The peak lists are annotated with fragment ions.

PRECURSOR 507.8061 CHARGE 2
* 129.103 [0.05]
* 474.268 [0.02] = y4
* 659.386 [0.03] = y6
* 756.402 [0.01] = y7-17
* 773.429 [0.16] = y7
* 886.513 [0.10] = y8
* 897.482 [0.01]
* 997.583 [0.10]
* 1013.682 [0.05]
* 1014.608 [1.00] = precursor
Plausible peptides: {"KINGKVAER": "99%"}
Monoisotopic mass: 1013.5982 Da; Mass error: -0.5 ppm; Intensity explained: 86%; Backbone bonds with an ion: 4 of 8; Residues the ladder does not order: G4-K5, V6-R9

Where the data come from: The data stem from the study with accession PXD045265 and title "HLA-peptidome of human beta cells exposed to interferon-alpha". The origin of the sample is Homo sapiens. Immunopeptidomics of the human ECN90 beta-cell line, resting or exposed to interferon-alpha, to see how the cytokine changes the HLA class I peptide repertoire. Only interferon-alpha-treated runs are present in this subset, with biological replicates split into odd and even HPLC fractions. HLA-I immunoprecipitation with W6/32 antibody, peptides eluted in 10% acetic acid, fractionated by RP-HPLC (odd/even pools), analysed on Ultimate 3000 RSLCnano with Fusion Lumos, C18 column, DDA, label-free. Conditions of this sample: strain: ECN90 beta-cell line; material: pancreatic beta cells; treatment: interferon-alpha; fraction: odd HPLC fractions pool. Was there a digestion step? No, the peptides were measured without protease treatment.